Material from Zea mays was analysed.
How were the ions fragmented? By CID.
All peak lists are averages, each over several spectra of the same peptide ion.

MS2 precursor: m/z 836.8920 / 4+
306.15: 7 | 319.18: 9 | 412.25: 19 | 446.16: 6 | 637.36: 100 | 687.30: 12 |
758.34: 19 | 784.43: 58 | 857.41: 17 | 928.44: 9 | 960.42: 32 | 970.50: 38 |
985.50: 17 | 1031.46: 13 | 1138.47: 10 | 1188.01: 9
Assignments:
412.25,y_4
637.36,y_6 +PQ
319.18,y_6 2+
784.43,y_7 +F
970.50,y_8 +W
687.30,b_7
758.34,b_8 +A
857.41,b_9 +V
928.44,b_10 +A
1138.47,b_24 2+
1188.01,b_25 2+ +V
446.16,internal MDAQ
ID: GAIMDAQAVADAC[+57.0215]SSGHIAGYGGDVWFPQPAPK
Confidence: strong, 90%
Other candidates: none close
Modifications: carbamidomethylation on C13
Calculated monoisotopic mass: 3343.5390 Da
Share of listed intensity explained: 82%
Bonds covered: 9 of 32
Residues whose order the peaks leave open: G1-Q7, D11-D24, P28-Q29, P30-K33